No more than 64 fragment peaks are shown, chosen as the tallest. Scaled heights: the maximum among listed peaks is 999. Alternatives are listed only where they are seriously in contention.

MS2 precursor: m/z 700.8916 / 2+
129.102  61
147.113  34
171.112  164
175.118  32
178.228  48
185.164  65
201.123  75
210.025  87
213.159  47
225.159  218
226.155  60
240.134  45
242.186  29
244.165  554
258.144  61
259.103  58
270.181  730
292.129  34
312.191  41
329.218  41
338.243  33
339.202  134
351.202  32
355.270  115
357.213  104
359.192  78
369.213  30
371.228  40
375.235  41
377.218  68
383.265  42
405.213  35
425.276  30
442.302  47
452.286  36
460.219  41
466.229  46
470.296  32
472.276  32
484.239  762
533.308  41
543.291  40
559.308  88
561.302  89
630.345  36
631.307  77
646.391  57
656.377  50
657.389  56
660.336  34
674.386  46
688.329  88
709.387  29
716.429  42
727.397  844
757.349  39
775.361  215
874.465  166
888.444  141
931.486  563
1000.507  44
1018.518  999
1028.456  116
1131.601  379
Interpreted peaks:
| m/z | ion |
|---|---|
| 147.113 | y1 +K |
| 244.165 | y2 +P |
| 359.192 | y3 +D |
| 472.276 | y4 +L |
| 559.308 | y5 +S |
| 630.345 | y6 +A |
| 727.397 | y7 +P |
| 874.465 | y8 +F |
| 931.486 | y9 +G |
| 1018.518 | y10 +S |
| 1131.601 | y11 +L |
| 171.112 | b2 +LG |
| 270.181 | b3 +V |
| 383.265 | b4 +L |
| 470.296 | b5 +S |
| 674.386 | b7 +GF |
| 129.102 | y1-H2O |
| 226.155 | y2-H2O |
| 709.387 | y7-H2O |
| 1000.507 | y10-H2O |
| 452.286 | b5-H2O |
| 656.377 | b7-H2O |
| 242.186 | a3 |
| 355.270 | a4 |
| 442.302 | a5 |
| 646.391 | a7 |
| 185.164 | internal-VL-CO |
| 201.123 | internal-LS |
| 213.159 | internal-VL |
| 240.134 | internal-LSG-H2O |
| 258.144 | internal-LSG |
| 292.129 | internal-SGF |
| 357.213 | internal-GVLS |
| 369.213 | internal-PASL |
| 405.213 | internal-LSGF |
| 484.239 | internal-PASLD |
Matches:
* LGVLSGFPASLDPK	near certain, 99%
Formula: C65H105N15O19; Precursor error: -1.8 ppm; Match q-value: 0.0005

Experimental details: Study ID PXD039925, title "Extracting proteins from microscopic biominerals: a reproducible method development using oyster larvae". Biological source: Magallana hongkongensis. The protease here was trypsin. Run on Orbitrap Fusion Lumos, fragmented with HCD.